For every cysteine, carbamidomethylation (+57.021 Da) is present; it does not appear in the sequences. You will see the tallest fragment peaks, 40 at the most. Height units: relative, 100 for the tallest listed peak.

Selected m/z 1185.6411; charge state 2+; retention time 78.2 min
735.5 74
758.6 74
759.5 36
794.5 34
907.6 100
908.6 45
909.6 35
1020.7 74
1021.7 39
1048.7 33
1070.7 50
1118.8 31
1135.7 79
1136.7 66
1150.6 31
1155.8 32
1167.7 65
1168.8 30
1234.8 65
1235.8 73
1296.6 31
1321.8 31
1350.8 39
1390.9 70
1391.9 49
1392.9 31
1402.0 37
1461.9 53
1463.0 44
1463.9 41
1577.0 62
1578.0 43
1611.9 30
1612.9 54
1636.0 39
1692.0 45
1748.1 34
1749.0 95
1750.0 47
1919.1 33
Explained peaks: 735.5 y7; 907.6 y9; 1020.7 y10; 1135.7 y11; 1234.8 y12; 1390.9 y14; 1461.9 y15; 1577.0 y16; 1692.0 y17; 1749.0 y18; 1919.1 y20; 794.5 b9; 1235.8 b14; 1350.8 b15; 1636.0 b18; 1118.8 b13-H2O; 908.6 y9 iso1; 1021.7 y10 iso1; 1391.9 y14 iso1; 1463.0 y15 iso1; 1578.0 y16 iso1; 1750.0 y18 iso1
Proposed peptide: GPLLAGIGDN[Deamidated]AGVVDIGN[Deamidated]GLAVTFK [0.90]
Formula: C106H172N26O35; Theoretical neutral mass: 2369.2478 Da; Precursor mass error: +8.4 ppm; Matched intensity: 62%; Bond coverage: 11 of 24; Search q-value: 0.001; Protein match: Phosphoribosylformylglycinamidine synthase subunit PurL (purL, A0A9X5R4J5); Measured neutral mass: 2369.268 Da; Residues whose order the peaks leave open: G1-A5, G6-I7, G12-V13, G17-N18, G19-K25

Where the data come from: Sample source (organism): Cutibacterium granulosum DSM 20700. Protease for the digest: trypsin. Precursors were fragmented using CID; instrument: Orbitrap Fusion Lumos. Expect fragment mass errors of up to 0.5 m/z.